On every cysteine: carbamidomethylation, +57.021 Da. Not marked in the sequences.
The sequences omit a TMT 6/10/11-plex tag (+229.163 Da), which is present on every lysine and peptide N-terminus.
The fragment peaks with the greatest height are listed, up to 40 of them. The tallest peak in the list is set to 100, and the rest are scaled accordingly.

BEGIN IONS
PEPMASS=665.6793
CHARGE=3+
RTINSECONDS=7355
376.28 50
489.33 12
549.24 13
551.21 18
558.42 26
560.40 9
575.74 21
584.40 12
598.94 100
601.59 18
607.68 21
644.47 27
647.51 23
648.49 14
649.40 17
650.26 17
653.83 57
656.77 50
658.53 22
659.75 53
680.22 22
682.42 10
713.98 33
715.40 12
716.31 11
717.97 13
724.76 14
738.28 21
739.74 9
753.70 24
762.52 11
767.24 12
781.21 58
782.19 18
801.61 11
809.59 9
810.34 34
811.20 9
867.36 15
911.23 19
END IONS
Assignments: 598.94 b(10)-H2O++, 781.21 y(6), 659.75 prec-H2O+++, 713.98 b(12)-H2O++, 644.47 b(4), 558.42 b(9)++, 658.53 b(11)++, 680.22 y(5), 911.23 b(15)++, 551.21 y(4), 782.19 y(6) isotope, 715.40 b(5), 584.40 y(10)++
Proposed peptide: LLTSAIGETVTECESR - fairly confident, 90%
Mods: only the fixed ones; Theoretical neutral mass: 1994.0193 Da; Matched intensity: 45%; Cleavages seen: 8 of 15; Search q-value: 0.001; Observed mass: 1994.016 Da; Residues the ladder does not order: L1-S4, G7-T9, C13-S15

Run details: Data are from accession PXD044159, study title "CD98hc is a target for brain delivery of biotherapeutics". organism=Homo sapiens. Protease: trypsin. Peptides were fragmented with CID and the spectra were recorded on Orbitrap Fusion. Expect fragment mass errors of up to 0.5 m/z.